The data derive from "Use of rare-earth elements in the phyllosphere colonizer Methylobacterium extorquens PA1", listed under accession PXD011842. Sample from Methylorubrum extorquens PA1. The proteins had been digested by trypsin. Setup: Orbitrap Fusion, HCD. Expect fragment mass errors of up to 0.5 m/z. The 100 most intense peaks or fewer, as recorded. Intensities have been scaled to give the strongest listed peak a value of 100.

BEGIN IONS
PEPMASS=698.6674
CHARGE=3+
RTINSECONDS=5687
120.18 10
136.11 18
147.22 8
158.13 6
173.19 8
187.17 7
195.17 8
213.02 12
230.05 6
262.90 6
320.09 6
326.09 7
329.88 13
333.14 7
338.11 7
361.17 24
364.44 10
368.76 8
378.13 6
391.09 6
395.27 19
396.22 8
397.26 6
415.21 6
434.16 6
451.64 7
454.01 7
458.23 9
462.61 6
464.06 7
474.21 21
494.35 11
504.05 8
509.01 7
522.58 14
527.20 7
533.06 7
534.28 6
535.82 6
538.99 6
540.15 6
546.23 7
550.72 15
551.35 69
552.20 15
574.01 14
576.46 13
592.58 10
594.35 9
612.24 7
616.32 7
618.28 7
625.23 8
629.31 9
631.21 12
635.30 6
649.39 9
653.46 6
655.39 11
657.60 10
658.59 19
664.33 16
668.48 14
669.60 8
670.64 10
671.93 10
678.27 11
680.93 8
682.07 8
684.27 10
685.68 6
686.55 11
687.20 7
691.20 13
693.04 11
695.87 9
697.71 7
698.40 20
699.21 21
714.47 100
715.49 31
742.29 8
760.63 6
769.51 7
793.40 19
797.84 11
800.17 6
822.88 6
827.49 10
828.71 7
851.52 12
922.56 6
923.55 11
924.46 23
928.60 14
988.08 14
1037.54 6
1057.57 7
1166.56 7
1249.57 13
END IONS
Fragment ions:
imm(F)	120.18
imm(Y)	136.11
y1-NH3	158.13
a2	173.19
y3	395.27
y4	494.35
y5	551.35
y5 isotope	552.20
b6	678.27
b12 2+	691.20
p-H2O 3+	693.04
y6	714.47
y6 isotope	715.49
b7	793.40
y7	827.49
b8	924.46
y8	928.60
b9	1037.54
y9	1057.57
b10	1166.56
b11-H2O	1249.57
Best hit: VTDQSFDMIETLYGVGYR [99%]
Modified residues: none
Molecular formula: C93H140N22O31S
Calculated monoisotopic mass: 2092.9776 Da
Organism: Methylorubrum extorquens
Measured neutral mass: 2092.980 Da